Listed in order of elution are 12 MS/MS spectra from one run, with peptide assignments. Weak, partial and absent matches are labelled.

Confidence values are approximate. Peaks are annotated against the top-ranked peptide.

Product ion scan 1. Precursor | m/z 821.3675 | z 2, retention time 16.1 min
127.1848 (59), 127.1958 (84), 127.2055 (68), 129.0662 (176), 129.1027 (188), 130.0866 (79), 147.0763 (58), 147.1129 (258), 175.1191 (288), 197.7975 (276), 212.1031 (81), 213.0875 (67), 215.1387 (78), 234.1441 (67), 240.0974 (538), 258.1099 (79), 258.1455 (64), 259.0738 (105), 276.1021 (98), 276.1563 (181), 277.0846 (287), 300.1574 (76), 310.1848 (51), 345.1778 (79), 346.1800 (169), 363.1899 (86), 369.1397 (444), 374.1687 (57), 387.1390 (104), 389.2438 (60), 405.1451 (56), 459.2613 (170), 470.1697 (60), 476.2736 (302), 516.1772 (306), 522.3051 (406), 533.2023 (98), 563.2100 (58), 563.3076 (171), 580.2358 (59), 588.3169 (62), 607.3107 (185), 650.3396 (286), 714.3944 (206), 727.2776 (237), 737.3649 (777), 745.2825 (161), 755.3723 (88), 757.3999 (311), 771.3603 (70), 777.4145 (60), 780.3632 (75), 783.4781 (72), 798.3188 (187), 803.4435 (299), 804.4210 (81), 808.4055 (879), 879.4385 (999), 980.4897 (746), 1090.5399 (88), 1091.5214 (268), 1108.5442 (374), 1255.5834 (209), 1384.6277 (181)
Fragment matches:
y1 147.1129
y2 276.1563
y3 389.2438
y4 476.2736
y5 563.3076
y6 650.3396
y7 737.3649
y8 808.4055
y9 879.4385
y10 980.4897
y11 1108.5442
y12 1255.5834
y13 1384.6277
b2 258.1099
y1-H2O 129.1027
y1-NH3 130.0866
y2-H2O 258.1455
y11-H2O 1090.5399
y11-NH3 1091.5214
b2-H2O 240.0974
b3-H2O 369.1397
b4-H2O 516.1772
b6-H2O 745.2825
internal EM(+15.99)-H2O 259.0738
internal M(+15.99)Q 276.1021
internal EM(+15.99) 277.0846
internal QEM(+15.99) 405.1451
internal QEM(+15.99)Q 533.2023
Best hit: EQEM(+15.99)QTAASSSSLEK
Assignment confidence: high
Error: +0.3 ppm
Specificity: one end was not made by the enzyme
Order not shown by the fragments: E1-Q2

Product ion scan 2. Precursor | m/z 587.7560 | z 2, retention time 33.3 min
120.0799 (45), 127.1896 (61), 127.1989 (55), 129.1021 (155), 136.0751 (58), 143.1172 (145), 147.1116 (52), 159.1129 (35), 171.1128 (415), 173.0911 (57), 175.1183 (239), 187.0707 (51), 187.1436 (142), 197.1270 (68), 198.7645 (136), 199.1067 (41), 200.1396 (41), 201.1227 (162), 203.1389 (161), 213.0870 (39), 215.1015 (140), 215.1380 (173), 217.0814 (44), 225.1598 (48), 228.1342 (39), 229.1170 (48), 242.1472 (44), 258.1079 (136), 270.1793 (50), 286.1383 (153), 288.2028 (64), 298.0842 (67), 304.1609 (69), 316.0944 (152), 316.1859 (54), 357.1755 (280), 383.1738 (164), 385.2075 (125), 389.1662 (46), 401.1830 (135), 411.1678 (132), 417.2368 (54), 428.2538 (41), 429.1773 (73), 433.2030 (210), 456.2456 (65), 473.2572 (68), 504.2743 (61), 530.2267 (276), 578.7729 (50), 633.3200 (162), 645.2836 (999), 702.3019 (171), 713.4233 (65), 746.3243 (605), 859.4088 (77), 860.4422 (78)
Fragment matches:
y1 175.1183
y2 304.1609
y3 433.2030
y5 645.2836
y6 746.3243
y7 859.4088
b3 316.0944
b4 429.1773
b5 530.2267
b3-H2O 298.0842
b4-H2O 411.1678
a4 401.1830
internal TIT 316.1859
Best hit: C(+39.99)ATITPDEER
Assignment confidence: medium

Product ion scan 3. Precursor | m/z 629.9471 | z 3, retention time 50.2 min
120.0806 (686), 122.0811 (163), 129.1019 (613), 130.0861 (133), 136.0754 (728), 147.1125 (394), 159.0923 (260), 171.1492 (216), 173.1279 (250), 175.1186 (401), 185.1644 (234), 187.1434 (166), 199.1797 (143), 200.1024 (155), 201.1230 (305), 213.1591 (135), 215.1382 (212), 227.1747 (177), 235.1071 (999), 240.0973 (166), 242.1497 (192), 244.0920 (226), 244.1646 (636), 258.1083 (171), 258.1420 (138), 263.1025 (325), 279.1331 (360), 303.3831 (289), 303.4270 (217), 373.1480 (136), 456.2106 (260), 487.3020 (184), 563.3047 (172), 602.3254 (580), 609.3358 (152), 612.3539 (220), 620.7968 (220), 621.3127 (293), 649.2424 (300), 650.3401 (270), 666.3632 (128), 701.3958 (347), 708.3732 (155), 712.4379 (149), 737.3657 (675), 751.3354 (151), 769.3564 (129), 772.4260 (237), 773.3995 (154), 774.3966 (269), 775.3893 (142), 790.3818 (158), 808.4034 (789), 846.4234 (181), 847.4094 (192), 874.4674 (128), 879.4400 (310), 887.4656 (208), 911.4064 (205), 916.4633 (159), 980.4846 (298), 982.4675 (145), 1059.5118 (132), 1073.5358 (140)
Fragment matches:
y1 147.1125
y5 563.3047
y6 650.3401
y7 737.3657
y8 808.4034
y9 879.4400
y10 980.4846
b2 263.1025
b5 649.2424
y1-H2O 129.1019
y1-NH3 130.0861
y2-H2O 258.1420
a2 235.1071
immonium F 120.0806
Best hit: DFEQEMQTAASSSSLEK
Assignment confidence: high
Error: -0.5 ppm
Specificity: one end was not made by the enzyme
Order not shown by the fragments: D1-F2, E3-E5, M6-Q7, S13-E16

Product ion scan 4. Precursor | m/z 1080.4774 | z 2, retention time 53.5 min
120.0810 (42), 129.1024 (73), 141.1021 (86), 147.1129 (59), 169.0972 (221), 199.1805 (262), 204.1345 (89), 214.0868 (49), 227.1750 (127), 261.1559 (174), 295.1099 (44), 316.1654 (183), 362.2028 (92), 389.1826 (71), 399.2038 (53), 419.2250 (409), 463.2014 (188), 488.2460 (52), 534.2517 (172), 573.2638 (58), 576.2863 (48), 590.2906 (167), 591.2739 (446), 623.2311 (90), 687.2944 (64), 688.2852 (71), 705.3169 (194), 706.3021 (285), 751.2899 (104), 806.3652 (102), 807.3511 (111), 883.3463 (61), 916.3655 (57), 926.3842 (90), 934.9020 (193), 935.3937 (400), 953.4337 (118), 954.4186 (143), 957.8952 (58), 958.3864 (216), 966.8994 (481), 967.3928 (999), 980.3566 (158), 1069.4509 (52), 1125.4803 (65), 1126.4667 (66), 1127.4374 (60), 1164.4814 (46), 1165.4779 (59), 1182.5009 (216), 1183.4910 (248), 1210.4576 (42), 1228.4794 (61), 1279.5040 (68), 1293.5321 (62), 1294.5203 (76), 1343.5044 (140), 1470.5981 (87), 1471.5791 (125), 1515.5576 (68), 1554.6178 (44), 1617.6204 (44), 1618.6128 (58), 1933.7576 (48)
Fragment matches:
y1 147.1129
y2 204.1345
y3 261.1559
y4 362.2028
y5 419.2250
y7 590.2906
y19 1933.7576
y19²⁺ 967.3928
b2 227.1750
y1-H2O 129.1024
y7-NH3 573.2638
y13-NH3 1164.4814
y19-H2O²⁺ 958.3864
a2 199.1805
immonium F 120.0810
y13-NH3 13C 1165.4779
Best hit: IIPGFM(+31.99)C(+57.02)QGGDFTNGNGTGGK
Assignment confidence: very low

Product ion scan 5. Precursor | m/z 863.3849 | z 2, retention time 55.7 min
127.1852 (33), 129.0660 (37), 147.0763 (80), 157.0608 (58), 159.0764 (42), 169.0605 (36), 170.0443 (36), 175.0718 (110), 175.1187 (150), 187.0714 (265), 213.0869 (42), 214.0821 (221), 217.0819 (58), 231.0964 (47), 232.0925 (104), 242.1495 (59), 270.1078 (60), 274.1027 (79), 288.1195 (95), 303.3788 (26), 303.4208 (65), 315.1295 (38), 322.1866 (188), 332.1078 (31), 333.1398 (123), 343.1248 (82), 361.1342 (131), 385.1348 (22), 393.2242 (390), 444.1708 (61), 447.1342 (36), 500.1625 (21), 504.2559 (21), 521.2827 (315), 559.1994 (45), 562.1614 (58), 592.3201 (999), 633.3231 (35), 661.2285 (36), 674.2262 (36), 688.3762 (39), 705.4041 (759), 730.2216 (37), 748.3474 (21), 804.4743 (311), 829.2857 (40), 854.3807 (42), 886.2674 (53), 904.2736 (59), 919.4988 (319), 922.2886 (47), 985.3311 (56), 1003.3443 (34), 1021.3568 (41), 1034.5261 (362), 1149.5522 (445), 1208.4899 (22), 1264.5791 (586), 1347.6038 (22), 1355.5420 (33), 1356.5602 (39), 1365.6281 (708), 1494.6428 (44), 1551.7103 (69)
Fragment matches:
y6 633.3231
y7 748.3474
y11 1356.5602
b2 129.0660
b3 242.1495
precursor-H2O²⁺ 854.3807
Best hit: GAIQFN(+0.98)C(+57.02)WDTAGQEK
Assignment confidence: very low
Runners-up: GAIQ(+0.98)FNC(+57.02)WDTAGQEK, very low

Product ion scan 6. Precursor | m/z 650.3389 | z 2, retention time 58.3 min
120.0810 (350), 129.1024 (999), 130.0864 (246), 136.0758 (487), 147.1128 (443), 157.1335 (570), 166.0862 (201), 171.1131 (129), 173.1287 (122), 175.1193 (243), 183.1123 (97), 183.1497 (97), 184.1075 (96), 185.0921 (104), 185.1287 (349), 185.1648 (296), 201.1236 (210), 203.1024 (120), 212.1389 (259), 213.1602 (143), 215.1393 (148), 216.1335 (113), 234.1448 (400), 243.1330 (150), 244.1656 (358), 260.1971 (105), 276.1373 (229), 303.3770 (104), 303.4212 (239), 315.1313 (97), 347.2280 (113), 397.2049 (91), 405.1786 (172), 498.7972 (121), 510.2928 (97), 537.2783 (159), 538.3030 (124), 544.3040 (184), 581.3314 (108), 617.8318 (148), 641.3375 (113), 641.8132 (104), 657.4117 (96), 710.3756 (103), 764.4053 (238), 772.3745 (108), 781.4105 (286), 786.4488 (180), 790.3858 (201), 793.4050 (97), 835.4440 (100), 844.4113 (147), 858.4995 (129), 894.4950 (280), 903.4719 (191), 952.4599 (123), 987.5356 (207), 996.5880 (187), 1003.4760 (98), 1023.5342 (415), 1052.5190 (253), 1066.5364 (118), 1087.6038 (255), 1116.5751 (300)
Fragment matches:
y1 147.1128
y2 234.1448
y3 347.2280
y4 510.2928
y5 581.3314
y6 710.3756
y7 781.4105
y8 894.4950
y9 1023.5342
b2 276.1373
b3 405.1786
y1-H2O 129.1024
y1-NH3 130.0864
y2-H2O 216.1335
b2-CH4SO 212.1389
immonium Y 136.0758
Best hit: M(+15.99)KEIAEAYLSK picked at isotope +1
Assignment confidence: high
From protein: 78 kDa glucose-regulated protein (HSPA5, A0A2B4RB99)
Order not shown by the fragments: M1-K2

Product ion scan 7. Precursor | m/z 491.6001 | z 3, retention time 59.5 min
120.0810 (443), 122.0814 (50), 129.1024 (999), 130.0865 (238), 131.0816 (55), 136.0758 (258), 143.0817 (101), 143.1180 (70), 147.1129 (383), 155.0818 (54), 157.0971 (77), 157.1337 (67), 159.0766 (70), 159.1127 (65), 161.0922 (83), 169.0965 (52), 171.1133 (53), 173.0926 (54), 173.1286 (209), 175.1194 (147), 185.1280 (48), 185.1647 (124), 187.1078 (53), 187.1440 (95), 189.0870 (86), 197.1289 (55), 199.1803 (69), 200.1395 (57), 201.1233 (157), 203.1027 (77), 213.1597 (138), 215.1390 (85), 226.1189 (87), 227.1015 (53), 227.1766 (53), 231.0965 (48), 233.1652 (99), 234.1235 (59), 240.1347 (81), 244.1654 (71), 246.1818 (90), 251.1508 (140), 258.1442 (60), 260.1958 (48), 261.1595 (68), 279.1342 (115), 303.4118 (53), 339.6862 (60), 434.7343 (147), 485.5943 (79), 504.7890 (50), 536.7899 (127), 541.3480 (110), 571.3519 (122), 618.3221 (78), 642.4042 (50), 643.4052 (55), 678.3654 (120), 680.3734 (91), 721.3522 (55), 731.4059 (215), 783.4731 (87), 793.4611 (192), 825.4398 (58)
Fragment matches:
y1 147.1129
y2 246.1818
y3²⁺ 173.1286
y9²⁺ 536.7899
b2 258.1442
y1-H2O 129.1024
y1-NH3 130.0865
y9-CH4SO²⁺ 504.7890
b2-H2O 240.1347
precursor-NH3³⁺ 485.5943
Best hit: KEAAPM(+15.99)EKPEVVK picked at isotope +1
Assignment confidence: high
From protein: 40S ribosomal protein S15 (RPS15, A0A2B4SZF0)
Order not shown by the fragments: K1-E2, P5-E10

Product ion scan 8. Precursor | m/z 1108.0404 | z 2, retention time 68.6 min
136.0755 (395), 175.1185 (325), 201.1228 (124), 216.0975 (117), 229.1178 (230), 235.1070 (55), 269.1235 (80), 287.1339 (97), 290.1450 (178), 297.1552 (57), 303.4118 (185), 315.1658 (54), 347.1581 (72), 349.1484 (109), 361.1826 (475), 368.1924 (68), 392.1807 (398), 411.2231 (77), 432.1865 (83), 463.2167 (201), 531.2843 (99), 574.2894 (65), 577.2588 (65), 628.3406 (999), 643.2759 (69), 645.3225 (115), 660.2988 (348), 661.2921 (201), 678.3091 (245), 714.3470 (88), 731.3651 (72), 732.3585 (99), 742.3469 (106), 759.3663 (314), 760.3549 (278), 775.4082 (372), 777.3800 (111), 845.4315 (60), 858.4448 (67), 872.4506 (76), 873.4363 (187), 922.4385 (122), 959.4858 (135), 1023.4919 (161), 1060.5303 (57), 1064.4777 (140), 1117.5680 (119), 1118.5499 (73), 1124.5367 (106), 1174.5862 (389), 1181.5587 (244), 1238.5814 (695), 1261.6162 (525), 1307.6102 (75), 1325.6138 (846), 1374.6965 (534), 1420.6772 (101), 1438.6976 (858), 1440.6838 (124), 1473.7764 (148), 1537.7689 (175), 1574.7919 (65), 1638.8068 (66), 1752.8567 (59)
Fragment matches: none made
Best hit: not identified

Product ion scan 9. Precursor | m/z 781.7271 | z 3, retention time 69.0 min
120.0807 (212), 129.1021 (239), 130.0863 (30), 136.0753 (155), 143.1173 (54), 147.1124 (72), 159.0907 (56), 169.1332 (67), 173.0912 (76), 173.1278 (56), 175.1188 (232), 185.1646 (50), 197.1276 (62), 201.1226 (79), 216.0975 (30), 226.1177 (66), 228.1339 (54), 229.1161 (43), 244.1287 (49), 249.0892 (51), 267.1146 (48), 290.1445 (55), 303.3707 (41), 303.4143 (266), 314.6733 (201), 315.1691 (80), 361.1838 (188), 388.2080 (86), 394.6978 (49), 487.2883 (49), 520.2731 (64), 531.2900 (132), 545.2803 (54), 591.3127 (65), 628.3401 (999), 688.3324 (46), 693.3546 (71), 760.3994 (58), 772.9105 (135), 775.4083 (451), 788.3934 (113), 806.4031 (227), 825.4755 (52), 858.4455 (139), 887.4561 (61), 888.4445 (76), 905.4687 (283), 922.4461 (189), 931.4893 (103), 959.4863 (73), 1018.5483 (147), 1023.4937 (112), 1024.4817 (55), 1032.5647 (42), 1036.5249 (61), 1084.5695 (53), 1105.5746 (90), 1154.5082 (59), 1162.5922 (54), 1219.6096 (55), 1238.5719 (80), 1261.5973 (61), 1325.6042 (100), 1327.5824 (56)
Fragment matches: none made
Best hit: not identified

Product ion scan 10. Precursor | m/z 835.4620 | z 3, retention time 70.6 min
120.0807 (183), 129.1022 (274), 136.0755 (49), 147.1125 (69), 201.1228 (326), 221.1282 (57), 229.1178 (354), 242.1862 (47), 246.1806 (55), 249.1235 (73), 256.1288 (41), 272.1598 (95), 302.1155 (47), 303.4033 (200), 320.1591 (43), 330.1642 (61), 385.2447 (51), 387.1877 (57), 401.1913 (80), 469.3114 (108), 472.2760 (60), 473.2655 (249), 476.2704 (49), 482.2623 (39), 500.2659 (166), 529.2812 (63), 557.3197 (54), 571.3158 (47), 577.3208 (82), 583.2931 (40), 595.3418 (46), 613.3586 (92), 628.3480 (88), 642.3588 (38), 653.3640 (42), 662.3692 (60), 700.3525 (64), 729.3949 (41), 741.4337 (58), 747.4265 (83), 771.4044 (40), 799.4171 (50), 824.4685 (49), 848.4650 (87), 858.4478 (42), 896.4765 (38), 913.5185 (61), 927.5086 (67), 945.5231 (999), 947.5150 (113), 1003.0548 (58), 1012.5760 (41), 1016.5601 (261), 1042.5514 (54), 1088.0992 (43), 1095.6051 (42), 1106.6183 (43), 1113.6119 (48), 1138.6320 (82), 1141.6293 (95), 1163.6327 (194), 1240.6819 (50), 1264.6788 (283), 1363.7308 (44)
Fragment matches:
y1 147.1125
y2 246.1806
y5 577.3208
y7 747.4265
y8 848.4650
y9 945.5231
y9²⁺ 473.2655
y10 1016.5601
y11 1163.6327
y12 1264.6788
y13 1363.7308
y19²⁺ 1003.0548
y21²⁺ 1088.0992
y22²⁺ 1138.6320
b2 229.1178
b3 330.1642
b4 387.1877
b5 500.2659
b6 613.3586
b10 1042.5514
b11 1141.6293
b11²⁺ 571.3158
b12 1240.6819
y1-H2O 129.1022
y4-H2O 472.2760
y9-H2O 927.5086
b5-H2O 482.2623
b6-H2O 595.3418
b13-H2O²⁺ 662.3692
a2 201.1228
internal TF-CO 221.1282
internal LK 242.1862
internal TF 249.1235
internal PTG 256.1288
internal TGI 272.1598
internal PGM(+15.99) 302.1155
internal TFA 320.1591
internal TGIL 385.2447
immonium F 120.0807
Best hit: VETGILKPGM(+15.99)VVTFAPTGLSTE(+14.02)VK
Assignment confidence: low
Runners-up: VETGILKP(+15.99)GMVVTFAPTGLSTE(+14.02)VK, very low
Too few site-determining ions to place the modification firmly.

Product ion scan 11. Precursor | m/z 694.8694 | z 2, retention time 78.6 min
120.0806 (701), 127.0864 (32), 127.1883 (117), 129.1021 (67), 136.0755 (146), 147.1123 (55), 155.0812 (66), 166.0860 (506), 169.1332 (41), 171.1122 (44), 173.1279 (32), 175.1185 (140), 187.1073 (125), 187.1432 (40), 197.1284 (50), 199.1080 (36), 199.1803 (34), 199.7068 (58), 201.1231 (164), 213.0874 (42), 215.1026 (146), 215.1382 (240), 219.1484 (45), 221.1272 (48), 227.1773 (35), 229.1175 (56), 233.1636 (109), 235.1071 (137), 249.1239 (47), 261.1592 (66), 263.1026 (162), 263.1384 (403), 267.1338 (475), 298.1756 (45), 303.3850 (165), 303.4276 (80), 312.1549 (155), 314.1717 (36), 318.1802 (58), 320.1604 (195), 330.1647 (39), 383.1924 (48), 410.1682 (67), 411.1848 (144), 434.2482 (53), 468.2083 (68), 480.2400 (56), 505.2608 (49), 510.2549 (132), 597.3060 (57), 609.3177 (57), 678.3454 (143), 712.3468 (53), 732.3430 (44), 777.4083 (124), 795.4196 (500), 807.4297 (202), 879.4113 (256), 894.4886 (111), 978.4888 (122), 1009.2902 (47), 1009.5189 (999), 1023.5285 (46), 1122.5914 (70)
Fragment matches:
y1 166.0860
y2 267.1338
b2 197.1284
b3 298.1756
b5 510.2549
b6 609.3177
b8 795.4196
b9 894.4886
b10 1009.5189
y2-H2O 249.1239
b7-H2O 678.3454
b8-H2O 777.4083
a2 169.1332
internal PT-CO 171.1122
internal VS 187.1073
internal LT-CO 187.1432
internal PT 199.1080
internal DL-CO 201.1231
internal PD 213.0874
internal DV 215.1026
internal LT 215.1382
internal DL 229.1175
internal PDV 312.1549
internal VVD 314.1717
internal DLT 330.1647
internal PTPD 411.1848
immonium F 120.0806
Best hit: VPTPDVSVVDLTF
Assignment confidence: high
Error: +0.5 ppm
Specificity: one end was not made by the enzyme
Order not shown by the fragments: V1-P2, P4-D5, S7-V8

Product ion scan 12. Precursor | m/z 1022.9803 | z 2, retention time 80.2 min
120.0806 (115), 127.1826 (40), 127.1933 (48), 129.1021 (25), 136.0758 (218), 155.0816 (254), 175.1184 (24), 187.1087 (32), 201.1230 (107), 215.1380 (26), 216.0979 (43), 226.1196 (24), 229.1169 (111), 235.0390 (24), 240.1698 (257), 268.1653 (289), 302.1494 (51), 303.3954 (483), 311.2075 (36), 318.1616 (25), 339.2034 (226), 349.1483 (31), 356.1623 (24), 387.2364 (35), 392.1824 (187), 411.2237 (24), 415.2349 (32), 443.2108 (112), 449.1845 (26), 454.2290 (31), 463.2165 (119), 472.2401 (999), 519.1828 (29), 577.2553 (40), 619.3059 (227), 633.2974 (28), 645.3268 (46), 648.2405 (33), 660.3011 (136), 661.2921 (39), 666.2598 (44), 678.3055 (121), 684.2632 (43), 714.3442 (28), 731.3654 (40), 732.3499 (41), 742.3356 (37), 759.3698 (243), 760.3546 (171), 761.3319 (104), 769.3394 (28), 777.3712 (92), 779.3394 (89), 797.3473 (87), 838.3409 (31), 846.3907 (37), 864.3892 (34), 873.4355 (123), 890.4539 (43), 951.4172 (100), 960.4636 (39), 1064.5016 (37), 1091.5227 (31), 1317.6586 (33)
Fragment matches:
y3 318.1616
y5 472.2401
y6 619.3059
b2 229.1169
b3 392.1824
b4 463.2165
b5 577.2553
b6 678.3055
b7 777.3712
b8 890.4539
b11 1091.5227
y5-H2O 454.2290
b6-H2O 660.3011
b7-H2O 759.3698
b7-NH3 760.3546
b8-NH3 873.4355
b9-NH3 960.4636
a2 201.1230
internal PG 155.0816
internal NT 216.0979
internal PGI 268.1653
internal FPG 302.1494
internal PGIA 339.2034
internal YAN 349.1483
internal FPGI 415.2349
internal M(+15.99)FPG 449.1845
immonium F 120.0806
immonium Y 136.0758
Best hit: DLYANTVLSGGSTM(+15.99)FPGIAD
Assignment confidence: high
Error: +0.1 ppm
Specificity: one end was not made by the enzyme
Order not shown by the fragments: D1-L2, S9-G11, S12-M14, P16-G17, I18-D20

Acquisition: The peptides come from proteins digested with trypsin. Ion dissociation was performed by HCD.